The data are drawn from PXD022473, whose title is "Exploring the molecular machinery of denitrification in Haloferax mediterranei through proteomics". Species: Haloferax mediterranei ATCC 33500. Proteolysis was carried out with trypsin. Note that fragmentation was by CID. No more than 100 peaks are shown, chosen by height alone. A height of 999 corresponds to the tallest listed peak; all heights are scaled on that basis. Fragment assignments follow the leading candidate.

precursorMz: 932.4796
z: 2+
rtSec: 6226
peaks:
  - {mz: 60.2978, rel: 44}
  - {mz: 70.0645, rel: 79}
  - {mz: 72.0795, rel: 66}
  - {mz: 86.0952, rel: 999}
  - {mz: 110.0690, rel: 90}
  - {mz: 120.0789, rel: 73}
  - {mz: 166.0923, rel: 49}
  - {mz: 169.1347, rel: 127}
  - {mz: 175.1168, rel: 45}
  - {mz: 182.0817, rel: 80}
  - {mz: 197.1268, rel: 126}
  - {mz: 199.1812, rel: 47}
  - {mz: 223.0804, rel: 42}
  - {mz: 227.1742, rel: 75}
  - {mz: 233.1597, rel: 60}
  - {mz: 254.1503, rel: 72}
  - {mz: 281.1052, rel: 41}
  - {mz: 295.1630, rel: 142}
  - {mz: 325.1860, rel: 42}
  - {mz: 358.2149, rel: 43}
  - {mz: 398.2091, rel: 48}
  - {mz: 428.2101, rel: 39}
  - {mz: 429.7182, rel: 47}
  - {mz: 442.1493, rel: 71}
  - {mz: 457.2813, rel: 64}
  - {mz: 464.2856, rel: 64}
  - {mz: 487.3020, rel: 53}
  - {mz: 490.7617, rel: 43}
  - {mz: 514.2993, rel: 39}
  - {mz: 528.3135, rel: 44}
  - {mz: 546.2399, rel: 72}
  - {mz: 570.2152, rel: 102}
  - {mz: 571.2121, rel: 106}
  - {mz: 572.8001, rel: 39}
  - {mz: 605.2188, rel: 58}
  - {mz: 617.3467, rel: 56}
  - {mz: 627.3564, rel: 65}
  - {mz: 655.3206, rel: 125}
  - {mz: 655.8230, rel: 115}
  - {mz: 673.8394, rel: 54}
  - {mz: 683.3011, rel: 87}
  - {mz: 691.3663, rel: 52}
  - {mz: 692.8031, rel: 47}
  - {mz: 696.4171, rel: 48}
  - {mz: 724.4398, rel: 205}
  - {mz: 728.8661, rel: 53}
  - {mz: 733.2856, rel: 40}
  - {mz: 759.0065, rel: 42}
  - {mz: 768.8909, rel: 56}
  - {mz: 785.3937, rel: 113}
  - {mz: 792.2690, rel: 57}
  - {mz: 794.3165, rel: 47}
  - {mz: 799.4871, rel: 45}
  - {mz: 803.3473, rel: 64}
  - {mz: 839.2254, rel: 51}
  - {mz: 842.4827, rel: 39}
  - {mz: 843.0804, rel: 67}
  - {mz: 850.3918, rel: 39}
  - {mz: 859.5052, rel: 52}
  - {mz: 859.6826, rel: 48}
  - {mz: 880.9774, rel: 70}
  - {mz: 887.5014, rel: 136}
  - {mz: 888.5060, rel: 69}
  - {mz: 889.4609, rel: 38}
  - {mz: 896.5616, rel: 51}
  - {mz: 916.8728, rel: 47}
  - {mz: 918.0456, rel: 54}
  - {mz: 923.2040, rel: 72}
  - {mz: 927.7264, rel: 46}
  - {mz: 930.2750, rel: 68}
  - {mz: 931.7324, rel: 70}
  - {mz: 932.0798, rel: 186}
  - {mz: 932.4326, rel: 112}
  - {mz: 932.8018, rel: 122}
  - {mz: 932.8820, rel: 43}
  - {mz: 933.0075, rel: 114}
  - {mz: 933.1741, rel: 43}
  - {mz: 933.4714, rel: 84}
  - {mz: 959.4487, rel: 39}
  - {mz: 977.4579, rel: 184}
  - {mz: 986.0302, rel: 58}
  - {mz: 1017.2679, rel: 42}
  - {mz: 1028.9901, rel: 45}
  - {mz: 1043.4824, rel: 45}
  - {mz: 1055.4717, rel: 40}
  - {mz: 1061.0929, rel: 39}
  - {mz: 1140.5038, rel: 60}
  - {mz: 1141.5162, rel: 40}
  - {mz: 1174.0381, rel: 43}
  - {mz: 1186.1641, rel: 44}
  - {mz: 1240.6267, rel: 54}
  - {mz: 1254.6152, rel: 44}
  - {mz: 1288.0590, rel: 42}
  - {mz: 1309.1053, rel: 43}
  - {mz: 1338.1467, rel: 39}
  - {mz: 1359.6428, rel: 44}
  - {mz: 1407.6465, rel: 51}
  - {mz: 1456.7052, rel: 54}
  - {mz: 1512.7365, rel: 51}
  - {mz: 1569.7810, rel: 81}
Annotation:
* 70.0645 = imm(P)
* 72.0795 = imm(V)
* 86.0952 = imm(L/I)
* 120.0789 = imm(F)
* 182.0817 = y1
* 254.1503 = int. PVG
* 295.1630 = y2
* 358.2149 = b3
* 457.2813 = b4
* 464.2856 = int. PVGPI
* 514.2993 = b5
* 570.2152 = int. PDNDQ
* 683.3011 = int. PDNDQL
* 724.4398 = b7
* 859.5052 = a8
* 887.5014 = b8
* 888.5060 = b8 M+1
* 959.4487 = y8-H2O
* 977.4579 = y8
* 1140.5038 = y9
* 1141.5162 = y9 M+1
* 1456.7052 = b13
* 1569.7810 = b14
Candidate sequences: {"FLPVGPIYPDNDQLIY": 0.99}
Modified residues: none
Chemical formula: C90H130N18O25
Monoisotopic mass: 1862.9455 Da
Error: -0.4 ppm
From protein: Nitrous-oxide reductase (nosZ, I3R9L6)
Location: 492-507
Taxon: Haloferax mediterranei
Measured neutral mass: 1862.945 Da
Specificity: one end was not made by the enzyme
Order not fixed by the main ion series: F1-P3, P6-I7, P9-Q13